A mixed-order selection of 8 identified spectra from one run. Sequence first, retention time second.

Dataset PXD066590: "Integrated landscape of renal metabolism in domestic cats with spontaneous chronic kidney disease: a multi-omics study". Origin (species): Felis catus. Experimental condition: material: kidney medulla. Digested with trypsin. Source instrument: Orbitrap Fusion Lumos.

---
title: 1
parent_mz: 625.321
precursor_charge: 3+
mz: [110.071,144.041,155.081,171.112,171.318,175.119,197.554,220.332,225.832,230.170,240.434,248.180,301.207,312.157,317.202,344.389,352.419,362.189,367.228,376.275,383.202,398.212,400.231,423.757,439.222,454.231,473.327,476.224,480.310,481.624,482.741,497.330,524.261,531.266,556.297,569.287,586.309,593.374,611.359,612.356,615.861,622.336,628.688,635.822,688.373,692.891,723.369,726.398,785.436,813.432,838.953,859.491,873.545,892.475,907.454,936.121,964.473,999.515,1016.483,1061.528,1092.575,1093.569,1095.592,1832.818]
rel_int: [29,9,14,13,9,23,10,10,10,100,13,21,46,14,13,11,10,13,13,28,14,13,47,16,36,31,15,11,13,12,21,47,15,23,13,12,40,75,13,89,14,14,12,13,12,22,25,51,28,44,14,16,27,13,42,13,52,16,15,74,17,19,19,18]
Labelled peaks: imm H = 110.071, internal PG = 155.081, y1 = 175.119, tag ion = 230.170, b1 = 301.207, internal PVD = 312.157, y5²⁺ = 362.189, y3-NH3 = 383.202, y3 = 400.231, y7²⁺ = 454.231, internal PGPSH = 476.224, y8²⁺ = 482.741, b3 = 497.330, y9²⁺ = 531.266, y4-NH3 = 569.287, y4 = 586.309, b4 = 612.356, b11-H2O²⁺ = 635.822, y5 = 723.369, b5 = 726.398, a6 = 785.436, b6 = 813.432, b7-H2O = 892.475, y7 = 907.454, y8 = 964.473, y9 = 1061.528
Putative peptide: [+229.1629]-APVDNSPGPSHWPQR
Confidence: 99%
tR = 26.6 min

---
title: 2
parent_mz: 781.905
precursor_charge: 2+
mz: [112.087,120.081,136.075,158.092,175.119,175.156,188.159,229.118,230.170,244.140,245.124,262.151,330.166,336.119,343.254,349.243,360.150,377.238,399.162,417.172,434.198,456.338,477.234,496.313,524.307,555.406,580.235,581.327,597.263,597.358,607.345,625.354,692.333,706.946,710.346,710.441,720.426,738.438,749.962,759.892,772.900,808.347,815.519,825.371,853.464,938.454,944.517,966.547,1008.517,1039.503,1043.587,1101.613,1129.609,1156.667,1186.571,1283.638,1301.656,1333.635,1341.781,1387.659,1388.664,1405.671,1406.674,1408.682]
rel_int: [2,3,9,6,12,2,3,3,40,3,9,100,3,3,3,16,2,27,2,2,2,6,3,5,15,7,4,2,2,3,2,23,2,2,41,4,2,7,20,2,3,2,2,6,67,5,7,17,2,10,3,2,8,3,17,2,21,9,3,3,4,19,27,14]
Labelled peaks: imm R-NH3 = 112.087, imm F = 120.081, imm Y = 136.075, y1-NH3 = 158.092, y1 = 175.119, internal ID = 229.118, tag ion = 230.170, y2-H2O = 244.140, y2-NH3 = 245.124, y2 = 262.151, internal TID = 330.166, internal YGD = 336.119, a1 = 349.243, y3-NH3 = 360.150, b1 = 377.238, y4-NH3 = 417.172, y4 = 434.198, internal FTID = 477.234, a2 = 496.313, b2 = 524.307, y5-NH3 = 580.235, y5 = 597.263, a3 = 597.358, b3-H2O = 607.345, b3 = 625.354, y6-H2O = 692.333, y6 = 710.346, a4 = 710.441, b4-H2O = 720.426, b4 = 738.438, precursor-H2O²⁺ = 772.900, y7-NH3 = 808.347, y7 = 825.371, b5 = 853.464, y8 = 938.454, b6 = 966.547, y9 = 1039.503, a7 = 1101.613, b7 = 1129.609, y10 = 1186.571, b9-H2O = 1283.638, b9 = 1301.656
Putative peptide: [+229.1629]-FFTIDLYGDSR
Confidence: 99%
tR = 145.5 min

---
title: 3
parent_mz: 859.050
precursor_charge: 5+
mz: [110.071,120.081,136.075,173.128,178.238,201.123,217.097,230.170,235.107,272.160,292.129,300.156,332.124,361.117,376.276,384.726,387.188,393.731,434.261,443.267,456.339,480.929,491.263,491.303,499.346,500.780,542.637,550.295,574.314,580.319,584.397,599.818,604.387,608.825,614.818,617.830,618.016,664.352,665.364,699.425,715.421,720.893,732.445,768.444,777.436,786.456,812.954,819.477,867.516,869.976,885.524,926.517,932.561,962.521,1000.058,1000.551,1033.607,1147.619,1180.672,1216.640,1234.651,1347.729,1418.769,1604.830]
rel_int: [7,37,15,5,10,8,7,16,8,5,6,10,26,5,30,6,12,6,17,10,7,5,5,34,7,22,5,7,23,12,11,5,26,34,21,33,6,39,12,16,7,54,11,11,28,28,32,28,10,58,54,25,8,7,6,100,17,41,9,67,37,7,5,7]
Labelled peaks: imm H = 110.071, imm F = 120.081, imm Y = 136.075, internal LS-CO = 173.128, internal LS = 201.123, tag ion = 230.170, internal AY = 235.107, internal YQ = 292.129, internal C[+57.0215]AE = 361.117, y1 = 376.276, b11³⁺ = 480.929, y2 = 491.303, b3 = 499.346, b8²⁺ = 550.295, b14³⁺ = 580.319, y3 = 604.387, b9²⁺ = 614.818, b15³⁺ = 618.016, b10²⁺ = 664.352, y4-NH3 = 715.421, b11²⁺ = 720.893, y4 = 732.445, b12²⁺ = 777.436, b13²⁺ = 812.954, y5 = 819.477, b14²⁺ = 869.976, b15²⁺ = 926.517, y6 = 932.561, b7 = 962.521, b16²⁺ = 1000.058, y7 = 1033.607, y8 = 1180.672
Putative peptide: [+229.1629]-VGLPNHDHEVLLANIFC[+57.0215]AEAYYQNLFTLSQLDK[+229.1629]
Confidence: 99%
tR = 158.3 min

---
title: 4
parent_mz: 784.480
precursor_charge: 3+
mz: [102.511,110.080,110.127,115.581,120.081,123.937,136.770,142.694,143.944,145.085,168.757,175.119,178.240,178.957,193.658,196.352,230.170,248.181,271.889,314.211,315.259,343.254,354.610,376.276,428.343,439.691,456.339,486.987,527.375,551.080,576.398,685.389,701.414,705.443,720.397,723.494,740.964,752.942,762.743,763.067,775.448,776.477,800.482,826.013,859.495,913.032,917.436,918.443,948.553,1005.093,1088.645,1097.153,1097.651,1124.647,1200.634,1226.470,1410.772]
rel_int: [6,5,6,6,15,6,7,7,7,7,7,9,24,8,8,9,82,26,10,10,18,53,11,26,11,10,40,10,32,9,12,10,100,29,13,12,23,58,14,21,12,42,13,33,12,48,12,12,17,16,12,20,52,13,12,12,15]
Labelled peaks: tag ion = 230.170, a1 = 315.259, b1 = 343.254, y1 = 376.276, a2 = 428.343, b2 = 456.339, b3 = 527.375, b7²⁺ = 576.398, y4 = 701.414, b9²⁺ = 705.443, b5 = 723.494, b10²⁺ = 740.964, b11²⁺ = 776.477, y5 = 800.482, b12²⁺ = 826.013, y13²⁺ = 913.032, y14²⁺ = 948.553, y15²⁺ = 1005.093, y9 = 1200.634
Putative peptide: [+229.1629]-LIAPVAK[+229.1629]EEAAVPNNK[+229.1629]
Confidence: 99%
tR = 78.9 min

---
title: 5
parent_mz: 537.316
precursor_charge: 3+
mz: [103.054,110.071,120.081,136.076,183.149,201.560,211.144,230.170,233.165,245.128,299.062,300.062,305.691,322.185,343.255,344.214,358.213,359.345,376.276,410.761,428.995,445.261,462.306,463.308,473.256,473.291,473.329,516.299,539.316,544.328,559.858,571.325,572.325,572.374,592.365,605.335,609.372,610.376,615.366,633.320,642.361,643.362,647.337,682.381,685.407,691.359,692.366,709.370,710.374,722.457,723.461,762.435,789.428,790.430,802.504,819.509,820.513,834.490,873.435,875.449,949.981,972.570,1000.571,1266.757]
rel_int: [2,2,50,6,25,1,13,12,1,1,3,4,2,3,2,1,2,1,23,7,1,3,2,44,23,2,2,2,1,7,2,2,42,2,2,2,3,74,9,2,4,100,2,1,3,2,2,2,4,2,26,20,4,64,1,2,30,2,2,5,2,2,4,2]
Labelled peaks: imm F = 120.081, internal PL-CO = 183.149, internal PL = 211.144, tag ion = 230.170, internal FP = 245.128, y3²⁺ = 305.691, b2 = 344.214, internal FPL = 358.213, y1 = 376.276, y5²⁺ = 410.761, a3 = 445.261, y2 = 463.308, b3 = 473.256, a4 = 544.328, b4 = 572.325, y3-H2O = 592.365, y3 = 610.376, a5 = 615.366, b5 = 643.362, y4 = 723.461, a6 = 762.435, b6 = 790.430, y5-H2O = 802.504, y5 = 820.513, a8 = 972.570, b8 = 1000.571
Putative peptide: [+229.1629]-GGEVAFPLFSK[+229.1629]
Confidence: 99%
tR = 133.9 min

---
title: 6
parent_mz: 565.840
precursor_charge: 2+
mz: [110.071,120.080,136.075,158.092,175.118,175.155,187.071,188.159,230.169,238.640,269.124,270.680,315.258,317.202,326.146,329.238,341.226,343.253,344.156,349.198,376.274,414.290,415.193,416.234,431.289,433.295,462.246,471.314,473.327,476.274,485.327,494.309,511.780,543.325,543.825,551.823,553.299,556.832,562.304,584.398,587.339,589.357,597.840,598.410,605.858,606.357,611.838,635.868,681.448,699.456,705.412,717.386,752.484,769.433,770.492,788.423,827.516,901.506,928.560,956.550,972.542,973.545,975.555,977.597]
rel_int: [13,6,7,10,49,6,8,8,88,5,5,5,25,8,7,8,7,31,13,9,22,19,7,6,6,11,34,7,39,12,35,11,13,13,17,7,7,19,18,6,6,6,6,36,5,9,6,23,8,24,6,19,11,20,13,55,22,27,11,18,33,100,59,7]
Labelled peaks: y1-NH3 = 158.092, y1 = 175.118, tag ion = 230.169, a1 = 315.258, b1 = 343.253, y3-NH3 = 344.156, b2 = 414.290, y4-NH3 = 415.193, b3 = 485.327, precursor-H2O²⁺ = 556.832, b4 = 598.410, b5-H2O = 681.448, b5 = 699.456, y7 = 717.386, b6-H2O = 752.484, b6 = 770.492, y8 = 788.423, b7 = 827.516, a8 = 928.560, b8 = 956.550
Putative peptide: [+229.1629]-LAALTAGER
Confidence: 99%
tR = 47.3 min

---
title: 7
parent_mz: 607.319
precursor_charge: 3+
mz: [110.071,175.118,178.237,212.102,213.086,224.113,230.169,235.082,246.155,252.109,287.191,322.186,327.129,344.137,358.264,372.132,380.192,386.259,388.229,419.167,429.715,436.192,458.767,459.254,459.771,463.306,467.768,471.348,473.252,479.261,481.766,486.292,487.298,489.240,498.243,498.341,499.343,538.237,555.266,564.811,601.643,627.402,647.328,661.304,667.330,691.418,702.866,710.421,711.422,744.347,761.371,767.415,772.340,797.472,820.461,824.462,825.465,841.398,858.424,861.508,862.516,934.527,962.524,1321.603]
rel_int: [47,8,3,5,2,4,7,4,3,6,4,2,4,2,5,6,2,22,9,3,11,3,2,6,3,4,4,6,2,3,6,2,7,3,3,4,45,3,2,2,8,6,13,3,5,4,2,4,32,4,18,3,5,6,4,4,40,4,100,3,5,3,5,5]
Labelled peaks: imm H = 110.071, y1 = 175.118, internal PN = 212.102, internal PD = 213.086, internal NH-CO = 224.113, tag ion = 230.169, y2 = 246.155, internal NH = 252.109, b1 = 287.191, internal PDN = 327.129, a2 = 358.264, internal PNC[+57.0215] = 372.132, b2 = 386.259, y4 = 388.229, y8²⁺ = 429.715, a3 = 471.348, b7-NH3²⁺ = 473.252, b7²⁺ = 481.766, y5 = 487.298, y9²⁺ = 498.243, b3 = 499.343, y10²⁺ = 555.266, precursor-NH3³⁺ = 601.643, y6 = 647.328, y12²⁺ = 661.304, b10²⁺ = 667.330, b5 = 711.422, y7-NH3 = 744.347, y7 = 761.371, a6 = 797.472, b6 = 825.465, y8-NH3 = 841.398, y8 = 858.424, a7 = 934.527, b7 = 962.524, y12 = 1321.603
Putative peptide: [+229.1629]-GVIPDNHPNC[+57.0215]VAAAR
Confidence: 99%
tR = 24.5 min

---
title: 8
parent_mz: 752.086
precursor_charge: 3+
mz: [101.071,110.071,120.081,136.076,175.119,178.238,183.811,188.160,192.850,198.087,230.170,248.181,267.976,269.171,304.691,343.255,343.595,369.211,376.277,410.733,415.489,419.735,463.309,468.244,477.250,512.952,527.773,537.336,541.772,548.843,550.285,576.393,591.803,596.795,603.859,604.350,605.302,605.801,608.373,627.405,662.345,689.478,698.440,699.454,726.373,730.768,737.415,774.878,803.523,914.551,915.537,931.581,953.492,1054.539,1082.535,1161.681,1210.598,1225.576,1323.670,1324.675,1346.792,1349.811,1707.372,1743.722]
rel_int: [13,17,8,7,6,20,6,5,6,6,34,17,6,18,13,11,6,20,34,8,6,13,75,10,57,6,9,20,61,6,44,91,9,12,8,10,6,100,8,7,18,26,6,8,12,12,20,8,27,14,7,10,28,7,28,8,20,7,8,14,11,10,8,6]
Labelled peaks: imm Q = 101.071, imm H = 110.071, tag ion = 230.170, b3²⁺ = 269.171, b4²⁺ = 304.691, b1 = 343.255, b5²⁺ = 369.211, y1 = 376.277, b6-H2O²⁺ = 410.733, b6²⁺ = 419.735, y2 = 463.309, b7-H2O²⁺ = 468.244, b7²⁺ = 477.250, b3 = 537.336, b8²⁺ = 541.772, y3 = 576.393, b9-H2O²⁺ = 596.795, b9²⁺ = 605.801, b4 = 608.373, b10²⁺ = 662.345, y4 = 689.478, b11²⁺ = 726.373, b5 = 737.415, b12-NH3²⁺ = 774.878, y5 = 803.523, y6-NH3 = 914.551, y6 = 931.581, b7 = 953.492, a8 = 1054.539, b8 = 1082.535, b9 = 1210.598, b10 = 1323.670
Putative peptide: [+229.1629]-LGHAETDEQLQNIISK[+229.1629]
Confidence: 99%
tR = 90.4 min